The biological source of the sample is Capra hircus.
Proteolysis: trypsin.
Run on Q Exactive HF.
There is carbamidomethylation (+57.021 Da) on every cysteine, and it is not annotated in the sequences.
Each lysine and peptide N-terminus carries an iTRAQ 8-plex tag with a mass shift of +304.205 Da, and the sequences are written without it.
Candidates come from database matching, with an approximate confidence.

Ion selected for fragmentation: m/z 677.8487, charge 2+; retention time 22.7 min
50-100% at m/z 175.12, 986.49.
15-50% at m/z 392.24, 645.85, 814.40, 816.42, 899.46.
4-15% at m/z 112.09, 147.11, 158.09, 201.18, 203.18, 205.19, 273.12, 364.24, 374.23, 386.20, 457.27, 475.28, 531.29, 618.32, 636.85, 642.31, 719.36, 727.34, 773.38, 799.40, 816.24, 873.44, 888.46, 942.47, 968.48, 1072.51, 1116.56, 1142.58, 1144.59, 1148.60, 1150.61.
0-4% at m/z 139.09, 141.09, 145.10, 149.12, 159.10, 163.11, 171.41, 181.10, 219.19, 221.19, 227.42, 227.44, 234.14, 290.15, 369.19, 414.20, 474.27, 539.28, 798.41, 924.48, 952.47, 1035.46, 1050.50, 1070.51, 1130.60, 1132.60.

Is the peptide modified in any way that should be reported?
Yes, this peptide has oxidation on M2.

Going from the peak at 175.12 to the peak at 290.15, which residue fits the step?
The gap equals 115.03 and corresponds to aspartate (D), which has a residue mass of 115.03.

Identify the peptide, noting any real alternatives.
SM[Oxidation]PTSGALDR - confident

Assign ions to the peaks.
y1 at 175.12 | y2 at 290.15 | y4 at 474.27 | y5 at 531.29 | y6 at 618.32 | y7 at 719.36 | y8 at 816.42 | b1 at 392.24 | b2 at 539.28 | b7 at 952.47 | y1-NH3 at 158.09 | y2-NH3 at 273.12 | y3-NH3 at 386.20 | y8-H2O at 798.41 | y8-NH3 at 799.40 | y9-CH4SO at 899.46 | b2-CH4SO at 475.28 | a1 at 364.24 | prec-CH4SO²⁺ at 645.85 | internal PTSGA at 414.20 | imm(R-NH3) at 112.09

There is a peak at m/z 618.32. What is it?
For m/z 618.32, the assignment is y6: the last 6 residues (SGALDR), charge 1+.

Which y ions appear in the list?
y1, y2, y4, y5, y6, y7 and y8.

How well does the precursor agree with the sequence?
From the calculated m/z, 677.8505, an error of -2.7 ppm follows.

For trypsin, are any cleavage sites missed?
Count: 0.